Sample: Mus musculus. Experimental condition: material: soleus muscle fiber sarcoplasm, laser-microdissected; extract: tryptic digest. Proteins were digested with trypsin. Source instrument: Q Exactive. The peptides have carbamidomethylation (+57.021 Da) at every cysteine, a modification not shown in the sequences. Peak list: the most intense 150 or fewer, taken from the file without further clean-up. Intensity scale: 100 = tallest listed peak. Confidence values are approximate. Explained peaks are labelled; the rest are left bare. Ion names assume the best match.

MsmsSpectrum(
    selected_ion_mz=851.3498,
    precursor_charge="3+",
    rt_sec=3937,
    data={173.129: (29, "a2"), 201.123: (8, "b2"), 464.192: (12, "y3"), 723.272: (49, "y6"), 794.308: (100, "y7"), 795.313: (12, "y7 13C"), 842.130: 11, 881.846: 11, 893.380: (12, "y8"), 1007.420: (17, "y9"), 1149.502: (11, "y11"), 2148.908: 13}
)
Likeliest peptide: SLDSSDMGSYTCVAANVAGSDECR
Estimated confidence: probable, 90%
PTMs: only the fixed ones
Theoretical neutral mass: 2551.0261 Da
Share of listed intensity explained: 88%
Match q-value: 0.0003
Measured neutral mass: 2551.028 Da
Termini: one end was not made by the enzyme
Stretches of unproven order: S1-L2, D3-V13, G19-D21, E22-R24